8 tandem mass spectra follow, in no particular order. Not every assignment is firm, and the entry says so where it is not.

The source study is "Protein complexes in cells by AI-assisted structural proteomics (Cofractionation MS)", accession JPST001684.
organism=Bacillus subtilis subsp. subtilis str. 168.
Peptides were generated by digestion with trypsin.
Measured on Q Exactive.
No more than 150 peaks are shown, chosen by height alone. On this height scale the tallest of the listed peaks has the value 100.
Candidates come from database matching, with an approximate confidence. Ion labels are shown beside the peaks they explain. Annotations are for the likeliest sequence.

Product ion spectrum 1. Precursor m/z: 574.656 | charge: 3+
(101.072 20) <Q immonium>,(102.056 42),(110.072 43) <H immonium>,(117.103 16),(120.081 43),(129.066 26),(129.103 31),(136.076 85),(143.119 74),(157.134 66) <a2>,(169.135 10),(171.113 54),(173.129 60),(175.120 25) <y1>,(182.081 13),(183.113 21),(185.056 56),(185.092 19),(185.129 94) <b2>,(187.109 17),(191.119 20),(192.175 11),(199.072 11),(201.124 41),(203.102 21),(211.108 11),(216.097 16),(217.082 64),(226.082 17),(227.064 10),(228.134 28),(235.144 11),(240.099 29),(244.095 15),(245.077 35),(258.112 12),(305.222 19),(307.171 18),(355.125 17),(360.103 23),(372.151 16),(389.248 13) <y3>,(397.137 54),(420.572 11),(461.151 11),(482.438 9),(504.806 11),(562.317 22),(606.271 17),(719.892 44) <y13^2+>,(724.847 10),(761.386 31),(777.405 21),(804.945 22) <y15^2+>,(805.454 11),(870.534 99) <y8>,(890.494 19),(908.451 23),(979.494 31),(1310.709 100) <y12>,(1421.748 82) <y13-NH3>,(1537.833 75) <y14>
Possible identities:
- LAVQSTDHPTALVLTR (prob. 90%)

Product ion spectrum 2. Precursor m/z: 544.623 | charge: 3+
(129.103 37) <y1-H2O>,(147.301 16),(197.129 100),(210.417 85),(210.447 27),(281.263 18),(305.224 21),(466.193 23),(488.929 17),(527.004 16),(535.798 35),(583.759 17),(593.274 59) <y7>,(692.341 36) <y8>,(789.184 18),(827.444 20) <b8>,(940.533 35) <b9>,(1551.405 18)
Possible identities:
- VNRGETVALVGMSGGGK (prob. 60%)

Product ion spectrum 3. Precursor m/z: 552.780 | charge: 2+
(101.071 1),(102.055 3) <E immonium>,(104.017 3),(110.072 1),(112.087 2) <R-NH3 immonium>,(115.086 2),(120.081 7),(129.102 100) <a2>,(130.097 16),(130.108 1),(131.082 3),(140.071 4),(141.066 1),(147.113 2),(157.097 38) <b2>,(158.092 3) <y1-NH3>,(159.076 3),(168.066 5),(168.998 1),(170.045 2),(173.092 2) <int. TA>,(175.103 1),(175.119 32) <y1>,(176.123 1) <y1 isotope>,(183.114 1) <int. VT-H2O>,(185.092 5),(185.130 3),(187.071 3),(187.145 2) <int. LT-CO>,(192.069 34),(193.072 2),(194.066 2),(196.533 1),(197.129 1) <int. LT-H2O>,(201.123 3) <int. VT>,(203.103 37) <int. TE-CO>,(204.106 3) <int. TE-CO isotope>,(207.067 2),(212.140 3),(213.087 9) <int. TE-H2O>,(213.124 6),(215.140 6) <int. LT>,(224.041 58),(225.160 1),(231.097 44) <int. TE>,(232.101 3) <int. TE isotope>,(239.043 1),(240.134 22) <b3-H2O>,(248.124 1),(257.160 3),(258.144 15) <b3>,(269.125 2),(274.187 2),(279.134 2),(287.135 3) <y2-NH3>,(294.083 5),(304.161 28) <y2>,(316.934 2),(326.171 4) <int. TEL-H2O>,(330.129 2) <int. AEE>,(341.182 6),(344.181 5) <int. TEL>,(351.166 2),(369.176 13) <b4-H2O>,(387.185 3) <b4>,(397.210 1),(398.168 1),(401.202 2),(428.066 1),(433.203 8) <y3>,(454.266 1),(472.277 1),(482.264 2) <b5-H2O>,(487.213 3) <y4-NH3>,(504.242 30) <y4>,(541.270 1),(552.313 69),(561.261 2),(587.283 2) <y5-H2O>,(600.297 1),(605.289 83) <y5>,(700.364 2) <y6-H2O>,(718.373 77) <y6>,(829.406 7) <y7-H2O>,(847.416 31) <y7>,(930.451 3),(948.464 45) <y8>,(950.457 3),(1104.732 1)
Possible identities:
- GVTELTAEER (prob. 99%)

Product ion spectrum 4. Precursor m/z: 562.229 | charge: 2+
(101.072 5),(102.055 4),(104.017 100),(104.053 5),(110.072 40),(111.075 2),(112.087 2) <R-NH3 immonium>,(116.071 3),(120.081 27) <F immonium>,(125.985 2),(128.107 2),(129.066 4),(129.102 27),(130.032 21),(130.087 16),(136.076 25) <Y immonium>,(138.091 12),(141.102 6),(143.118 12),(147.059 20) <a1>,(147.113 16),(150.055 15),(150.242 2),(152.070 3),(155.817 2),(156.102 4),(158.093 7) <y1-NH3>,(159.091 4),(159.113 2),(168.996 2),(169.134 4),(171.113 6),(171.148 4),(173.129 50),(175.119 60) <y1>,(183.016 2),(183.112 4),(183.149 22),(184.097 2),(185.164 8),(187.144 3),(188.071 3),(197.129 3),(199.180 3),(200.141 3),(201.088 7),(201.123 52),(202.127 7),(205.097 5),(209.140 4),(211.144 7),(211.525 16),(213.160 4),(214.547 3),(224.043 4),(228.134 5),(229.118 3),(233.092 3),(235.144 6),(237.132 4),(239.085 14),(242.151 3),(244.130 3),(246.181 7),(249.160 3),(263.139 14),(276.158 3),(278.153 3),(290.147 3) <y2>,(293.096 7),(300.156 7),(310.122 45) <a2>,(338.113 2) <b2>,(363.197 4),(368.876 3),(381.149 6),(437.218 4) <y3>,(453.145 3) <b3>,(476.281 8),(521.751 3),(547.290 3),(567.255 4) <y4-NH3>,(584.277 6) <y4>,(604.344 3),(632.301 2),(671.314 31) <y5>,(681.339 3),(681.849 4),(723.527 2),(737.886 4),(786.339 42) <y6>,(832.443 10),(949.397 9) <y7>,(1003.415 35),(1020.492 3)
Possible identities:
- C[+71.0371]YDSFFDR (prob. 90%)

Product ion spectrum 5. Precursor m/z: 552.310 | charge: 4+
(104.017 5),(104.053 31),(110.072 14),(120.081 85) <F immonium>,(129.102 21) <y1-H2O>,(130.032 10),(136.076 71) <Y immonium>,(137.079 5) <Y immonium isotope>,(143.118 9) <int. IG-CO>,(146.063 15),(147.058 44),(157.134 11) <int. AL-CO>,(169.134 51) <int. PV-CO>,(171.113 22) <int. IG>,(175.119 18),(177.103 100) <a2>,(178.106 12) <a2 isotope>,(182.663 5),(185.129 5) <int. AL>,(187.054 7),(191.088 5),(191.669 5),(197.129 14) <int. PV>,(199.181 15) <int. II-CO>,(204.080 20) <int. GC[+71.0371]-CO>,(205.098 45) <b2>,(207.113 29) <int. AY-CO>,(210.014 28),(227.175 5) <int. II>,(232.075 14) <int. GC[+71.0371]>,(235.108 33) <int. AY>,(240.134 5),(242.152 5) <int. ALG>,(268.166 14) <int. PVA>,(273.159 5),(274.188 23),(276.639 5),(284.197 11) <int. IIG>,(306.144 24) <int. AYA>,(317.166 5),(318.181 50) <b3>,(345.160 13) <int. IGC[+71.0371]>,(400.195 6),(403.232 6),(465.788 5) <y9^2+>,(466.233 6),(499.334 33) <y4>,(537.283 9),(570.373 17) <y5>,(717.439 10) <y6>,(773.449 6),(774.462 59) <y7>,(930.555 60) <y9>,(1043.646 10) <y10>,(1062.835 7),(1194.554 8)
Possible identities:
- GFIIGC[+71.0371]PVAYALGVGFAPVRK (prob. 90%)

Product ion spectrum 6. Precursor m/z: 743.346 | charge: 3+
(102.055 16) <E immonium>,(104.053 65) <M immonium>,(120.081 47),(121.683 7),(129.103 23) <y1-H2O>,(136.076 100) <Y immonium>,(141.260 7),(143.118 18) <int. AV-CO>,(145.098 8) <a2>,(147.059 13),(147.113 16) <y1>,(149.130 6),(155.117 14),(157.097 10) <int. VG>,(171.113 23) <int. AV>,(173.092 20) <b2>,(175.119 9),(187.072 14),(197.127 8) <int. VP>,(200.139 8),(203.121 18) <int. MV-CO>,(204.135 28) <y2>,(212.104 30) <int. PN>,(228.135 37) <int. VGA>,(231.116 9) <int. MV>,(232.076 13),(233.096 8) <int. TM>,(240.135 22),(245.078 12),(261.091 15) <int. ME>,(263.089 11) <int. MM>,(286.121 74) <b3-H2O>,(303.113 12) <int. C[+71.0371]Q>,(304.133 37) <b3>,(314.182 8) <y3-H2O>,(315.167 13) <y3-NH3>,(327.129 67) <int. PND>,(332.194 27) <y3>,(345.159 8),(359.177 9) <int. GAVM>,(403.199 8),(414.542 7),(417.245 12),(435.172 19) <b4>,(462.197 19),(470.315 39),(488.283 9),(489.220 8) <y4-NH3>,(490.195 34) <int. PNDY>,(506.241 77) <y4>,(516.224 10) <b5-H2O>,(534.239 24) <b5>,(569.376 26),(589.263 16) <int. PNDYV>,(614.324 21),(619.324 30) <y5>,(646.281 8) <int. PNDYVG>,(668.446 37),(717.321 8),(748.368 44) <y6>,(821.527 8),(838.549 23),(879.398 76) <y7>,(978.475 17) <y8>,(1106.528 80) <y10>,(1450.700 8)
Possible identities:
- ATMMVPNDYVGAVMELC[+71.0371]QGK (prob. 90%)

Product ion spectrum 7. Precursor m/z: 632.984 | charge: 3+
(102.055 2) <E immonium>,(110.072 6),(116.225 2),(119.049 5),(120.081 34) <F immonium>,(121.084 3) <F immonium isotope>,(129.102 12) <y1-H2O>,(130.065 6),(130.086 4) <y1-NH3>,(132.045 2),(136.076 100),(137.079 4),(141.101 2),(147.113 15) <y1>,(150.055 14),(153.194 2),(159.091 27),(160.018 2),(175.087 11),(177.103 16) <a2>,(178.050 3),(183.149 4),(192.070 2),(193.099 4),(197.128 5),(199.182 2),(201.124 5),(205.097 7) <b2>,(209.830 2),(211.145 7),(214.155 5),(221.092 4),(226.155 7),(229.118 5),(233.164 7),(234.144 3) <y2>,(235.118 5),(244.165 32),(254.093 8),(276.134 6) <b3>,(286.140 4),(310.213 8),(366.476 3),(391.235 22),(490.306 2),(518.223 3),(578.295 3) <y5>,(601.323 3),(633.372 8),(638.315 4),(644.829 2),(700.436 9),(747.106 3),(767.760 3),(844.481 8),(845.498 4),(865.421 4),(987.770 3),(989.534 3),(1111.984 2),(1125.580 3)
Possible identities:
- GFAATTIQEIASEC[+71.0371]GISK (prob. 90%)

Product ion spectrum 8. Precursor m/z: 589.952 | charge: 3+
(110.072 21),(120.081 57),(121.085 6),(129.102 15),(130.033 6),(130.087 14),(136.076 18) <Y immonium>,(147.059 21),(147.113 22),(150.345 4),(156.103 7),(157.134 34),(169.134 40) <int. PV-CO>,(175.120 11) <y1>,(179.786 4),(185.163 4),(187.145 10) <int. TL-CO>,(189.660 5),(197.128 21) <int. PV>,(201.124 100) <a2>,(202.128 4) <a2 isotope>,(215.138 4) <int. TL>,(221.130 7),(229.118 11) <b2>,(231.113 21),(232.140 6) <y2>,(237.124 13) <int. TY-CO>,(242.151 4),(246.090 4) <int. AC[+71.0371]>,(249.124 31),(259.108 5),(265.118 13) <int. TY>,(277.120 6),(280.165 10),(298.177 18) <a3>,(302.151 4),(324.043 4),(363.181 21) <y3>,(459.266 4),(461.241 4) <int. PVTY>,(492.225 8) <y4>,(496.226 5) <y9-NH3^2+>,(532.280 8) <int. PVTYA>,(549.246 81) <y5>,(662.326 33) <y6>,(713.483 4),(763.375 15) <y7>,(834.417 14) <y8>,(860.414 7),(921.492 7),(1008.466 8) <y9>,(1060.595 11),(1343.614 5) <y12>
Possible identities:
- DIPVTYAC[+71.0371]ATLGEMGR (prob. 90%)